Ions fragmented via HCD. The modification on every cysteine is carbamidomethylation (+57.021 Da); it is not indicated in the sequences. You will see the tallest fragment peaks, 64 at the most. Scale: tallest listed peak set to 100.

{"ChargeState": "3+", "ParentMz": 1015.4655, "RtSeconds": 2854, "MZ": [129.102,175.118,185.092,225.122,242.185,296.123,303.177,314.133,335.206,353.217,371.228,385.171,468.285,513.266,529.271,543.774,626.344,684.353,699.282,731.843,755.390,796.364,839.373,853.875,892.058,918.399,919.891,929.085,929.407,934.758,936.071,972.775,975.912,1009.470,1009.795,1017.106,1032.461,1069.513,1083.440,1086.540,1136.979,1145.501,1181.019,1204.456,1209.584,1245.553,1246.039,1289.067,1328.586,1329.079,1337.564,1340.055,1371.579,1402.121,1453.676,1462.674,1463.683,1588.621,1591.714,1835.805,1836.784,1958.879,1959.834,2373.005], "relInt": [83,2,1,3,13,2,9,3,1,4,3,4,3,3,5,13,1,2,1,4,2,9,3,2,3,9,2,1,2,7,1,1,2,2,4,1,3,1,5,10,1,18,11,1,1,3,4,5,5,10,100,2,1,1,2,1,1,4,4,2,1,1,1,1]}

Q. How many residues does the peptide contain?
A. Residue count: 26.

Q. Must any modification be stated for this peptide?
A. Yes, specifically acetylation on the N-terminus.

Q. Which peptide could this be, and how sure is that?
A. {"(ac)-SLKPSEAPELDEDEGFGDWSQRPEQR": "99%"}

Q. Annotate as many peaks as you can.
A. 175.12 = y1, 185.09 = PS internal, 225.12 = b2-H2O, 242.19 = LK internal, 296.12 = PSE-H2O internal, 303.18 = y2, 314.13 = PSE internal, 353.22 = b3-H2O, 371.23 = b3, 385.17 = PSEA internal, 468.29 = b4, 529.27 = y4, 543.77 = y8++, 684.35 = b6, 699.28 = PELDED internal, 731.84 = y12++, 755.39 = b7, 796.36 = y13++, 853.88 = y14++, 892.06 = y23+++, 918.40 = y15++, 934.76 = y24+++, 975.91 = y16++, 1009.47 = precursor-H2O+++, 1009.80 = precursor-NH3+++, 1032.46 = y17++, 1069.51 = y8-NH3, 1086.54 = y8, 1136.98 = y19-NH3++, 1145.50 = y19++, 1181.02 = y20++, 1289.07 = y22++, 1328.59 = y23-H2O++, 1329.08 = y23-NH3++, 1453.68 = b13, 1462.67 = y12, 1463.68 = y12 M+1, 1591.71 = y13, 1835.81 = y15